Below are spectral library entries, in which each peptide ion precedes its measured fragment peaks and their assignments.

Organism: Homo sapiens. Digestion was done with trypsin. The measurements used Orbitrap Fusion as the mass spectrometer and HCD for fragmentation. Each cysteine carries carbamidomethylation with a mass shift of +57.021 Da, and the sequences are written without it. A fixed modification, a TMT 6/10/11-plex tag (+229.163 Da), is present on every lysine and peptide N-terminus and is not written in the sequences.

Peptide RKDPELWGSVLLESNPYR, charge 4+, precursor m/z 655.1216
[
102.055 ... 35 immonium E
159.091 ... 31 immonium W
173.457 ... 156
175.119 ... 84 y1
199.181 ... 55 LL-CO internal
202.082 ... 19 SN internal
215.139 ... 38 EL-CO internal
218.120 ... 25 y3++
227.103 ... 18 PE internal
227.175 ... 28 LL internal
230.169 ... 31 tag ion
243.134 ... 51 EL internal
258.115 ... 28
261.123 ... 32 PY internal
286.857 ... 70 b3+++
338.183 ... 35 y2
340.186 ... 19 PEL internal
418.209 ... 111 y3-NH3
421.268 ... 26 b3-NH3++
429.281 ... 36
429.781 ... 376 b3++
435.235 ... 261 y3
462.278 ... 32
473.328 ... 50
480.950 ... 58 b8+++
500.630 ... 28
503.958 ... 87
504.292 ... 110
509.632 ... 20
509.961 ... 256 b9+++
520.328 ... 28
526.267 ... 19 PELW internal
527.649 ... 18
532.250 ... 37 y4-NH3
533.653 ... 99
536.980 ... 83
542.828 ... 62 b5++
542.985 ... 162 b10+++
549.278 ... 133 y4
549.377 ... 24
580.680 ... 115 b11+++
599.371 ... 46 b6++
616.849 ... 22
618.370 ... 32 b12+++
627.402 ... 28
636.310 ... 647 y5
667.411 ... 45
674.356 ... 19
678.913 ... 21
682.367 ... 21
692.413 ... 83 b7++
699.424 ... 44
716.881 ... 26
720.923 ... 150 b8++
725.888 ... 21
741.931 ... 34
747.344 ... 93 y6-H2O
749.429 ... 45
749.940 ... 46
750.440 ... 151
751.373 ... 19
754.934 ... 27
755.433 ... 391 b9-H2O++
763.937 ... 77
764.439 ... 881 b9++
765.353 ... 893 y6
780.972 ... 31
790.969 ... 34
791.471 ... 44
798.964 ... 33
799.475 ... 38
799.975 ... 356
804.968 ... 176 b10-H2O++
813.475 ... 92
813.973 ... 999 b10++
842.418 ... 19
846.948 ... 42
847.447 ... 54
848.522 ... 21
856.517 ... 81
858.557 ... 162 b3
860.430 ... 39 y7-H2O
861.415 ... 35 y7-NH3
861.507 ... 21 b11-H2O++
870.013 ... 77
870.515 ... 744 b11++
878.437 ... 687 y7
894.449 ... 18
903.478 ... 18
927.056 ... 96 b12++
973.516 ... 21 y8-H2O
991.519 ... 259 y8
992.081 ... 23
1026.080 ... 19 b14-H2O++
1035.097 ... 19 b14++
1090.593 ... 23 y9
1234.635 ... 23 y11
1759.889 ... 25 y15
1761.921 ... 20
1929.719 ... 29
]
Certainty: 0.99

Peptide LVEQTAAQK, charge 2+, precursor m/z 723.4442
[
110.071 ... 89
173.149 ... 84
173.458 ... 241
175.119 ... 229
175.156 ... 33
176.159 ... 71
188.159 ... 56
229.167 ... 44
230.170 ... 999 tag ion
230.184 ... 32
248.180 ... 119
288.203 ... 207
315.259 ... 226 a1
322.187 ... 105
331.218 ... 40
342.249 ... 35
343.254 ... 478 b1
344.214 ... 85
376.275 ... 320 y1
406.474 ... 32
414.329 ... 41 a2
426.246 ... 47
442.323 ... 279 b2
445.261 ... 117
471.239 ... 34
475.290 ... 48
487.308 ... 43 y2-NH3
494.760 ... 34
503.286 ... 139
504.335 ... 164 y2
544.329 ... 127
571.365 ... 284 b3
575.371 ... 173 y3
600.384 ... 36
605.838 ... 39
608.889 ... 54
628.390 ... 55
633.378 ... 35
634.314 ... 33
643.399 ... 250
644.880 ... 40
646.351 ... 34
646.408 ... 181 y4
671.433 ... 43 a4
672.935 ... 261
692.910 ... 82
699.425 ... 199 b4
700.932 ... 89
701.346 ... 55
701.431 ... 96
701.680 ... 61
708.423 ... 39
713.929 ... 70
714.427 ... 290
715.374 ... 53
717.423 ... 36
747.460 ... 171 y5
800.472 ... 163 b5
802.489 ... 350
817.403 ... 36
858.494 ... 68 y6-NH3
860.407 ... 34
860.504 ... 43
871.510 ... 180 b6
875.521 ... 159 y6
901.556 ... 97
902.464 ... 37
914.452 ... 32
942.549 ... 203 b7
944.480 ... 214
959.482 ... 43
986.548 ... 36 y7-H2O
996.564 ... 48
1000.625 ... 33
1004.559 ... 328 y7
1005.079 ... 50
1006.583 ... 80
1030.526 ... 76
1047.541 ... 33
1070.601 ... 114 b8
1086.609 ... 35 y8-NH3
1088.619 ... 67
1101.675 ... 72
1103.627 ... 339 y8
1104.512 ... 215
1123.658 ... 98
1131.579 ... 34
1159.561 ... 214
1215.704 ... 68
1216.707 ... 138
1217.594 ... 49
1270.720 ... 113
1272.716 ... 71
1273.730 ... 105
1286.735 ... 124
1287.743 ... 461
1288.755 ... 610
1289.626 ... 88
1290.760 ... 593
1292.634 ... 67
]
Certainty: 0.90

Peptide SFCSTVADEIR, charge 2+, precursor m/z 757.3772
[
110.071 ... 109
136.076 ... 123
149.521 ... 68
149.527 ... 86
149.533 ... 129
149.540 ... 164
149.546 ... 423
149.554 ... 261
149.560 ... 207
149.566 ... 108
149.572 ... 54
149.579 ... 55
173.150 ... 48
173.453 ... 125
173.463 ... 160
175.119 ... 584 y1
176.159 ... 49
230.170 ... 671 tag ion
248.180 ... 443
288.203 ... 887 y2
303.223 ... 93
315.258 ... 56
317.202 ... 54 b1
331.218 ... 183
343.255 ... 92
376.276 ... 283
417.245 ... 537 y3
539.340 ... 109
543.334 ... 89
575.288 ... 51
592.271 ... 52
603.310 ... 413 y5
608.267 ... 69
614.284 ... 67
625.292 ... 65
633.328 ... 115
651.868 ... 61
657.316 ... 59
668.381 ... 55
670.315 ... 70
678.816 ... 90
679.326 ... 477
679.434 ... 55
703.345 ... 60
705.346 ... 51
712.940 ... 48
716.391 ... 87
718.357 ... 68
725.343 ... 77
726.857 ... 119
727.359 ... 427
735.365 ... 455
736.789 ... 135
736.856 ... 47
737.110 ... 176
737.427 ... 130
740.359 ... 90
744.900 ... 66
745.404 ... 75
748.372 ... 571 prec-H2O++
748.869 ... 934 prec-NH3++
751.421 ... 57
752.435 ... 80
801.445 ... 58
806.428 ... 63
838.488 ... 79
839.468 ... 106
865.968 ... 98
889.465 ... 145
892.943 ... 66
895.510 ... 56
911.446 ... 522 b6
913.017 ... 59
957.002 ... 55
968.532 ... 63
999.512 ... 59
1008.590 ... 51
1013.532 ... 90
1020.554 ... 75
1025.528 ... 99
1027.433 ... 52
1048.060 ... 81
1049.561 ... 111
1053.479 ... 100
1056.068 ... 115
1056.568 ... 214
1057.068 ... 409
1097.508 ... 999 b8
1123.500 ... 79
1166.516 ... 83
1182.524 ... 70
1183.535 ... 112
1198.557 ... 156 a9
1200.540 ... 83
1226.551 ... 389 b9
1297.592 ... 58
1311.641 ... 124 a10
1339.621 ... 144 b10
1356.626 ... 64
1357.645 ... 111
]
Certainty: 0.85

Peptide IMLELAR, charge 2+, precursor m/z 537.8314
[
102.055 ... 78 immonium E
110.071 ... 210
112.087 ... 70 immonium R-NH3
115.086 ... 59
116.071 ... 66
120.081 ... 426
136.075 ... 52
149.045 ... 117
158.093 ... 165 y1-NH3
159.092 ... 266
167.055 ... 267
167.081 ... 57
173.451 ... 52
173.460 ... 590
175.119 ... 821 y1
212.103 ... 99
217.134 ... 111
223.063 ... 80
229.129 ... 164 y2-NH3
230.170 ... 564 tag ion
239.095 ... 68
246.156 ... 59 y2
248.181 ... 68
282.051 ... 70
299.062 ... 602
301.058 ... 361
315.259 ... 176 a1
342.215 ... 64 y3-NH3
343.254 ... 316 b1
345.975 ... 78
350.731 ... 73
359.027 ... 54
359.240 ... 325 y3
360.028 ... 72
361.027 ... 86
367.227 ... 82
376.275 ... 432
392.547 ... 73
398.551 ... 82
398.887 ... 55
415.038 ... 71
416.037 ... 197
417.034 ... 240
436.581 ... 60
442.190 ... 54
442.323 ... 114
455.214 ... 61
471.315 ... 50
473.327 ... 57
474.297 ... 212 b2
476.244 ... 52
478.272 ... 56
485.269 ... 72
489.360 ... 87
505.321 ... 72
528.284 ... 78
528.334 ... 64
528.828 ... 72 prec-H2O++
529.327 ... 95 prec-H2O++ isotope
531.326 ... 60
546.801 ... 152
555.407 ... 59
559.295 ... 62
583.290 ... 138
587.378 ... 255 b3
588.319 ... 109
597.325 ... 155
599.371 ... 66
601.367 ... 109 y5
603.405 ... 74
618.313 ... 96
624.428 ... 78
642.440 ... 87
653.866 ... 86
672.376 ... 85
688.427 ... 63 a4
698.322 ... 107
700.455 ... 108
716.422 ... 999 b4
719.353 ... 53
725.389 ... 57
727.402 ... 51
732.408 ... 387 y6
746.438 ... 58
747.356 ... 181
749.474 ... 57
757.420 ... 84
787.434 ... 61
791.920 ... 129
812.366 ... 151
829.507 ... 523 b5
845.490 ... 228
866.421 ... 51
868.959 ... 63
900.547 ... 256 b6
903.514 ... 56
909.423 ... 131
916.530 ... 405
917.529 ... 825
1035.624 ... 78
]
Certainty: 0.99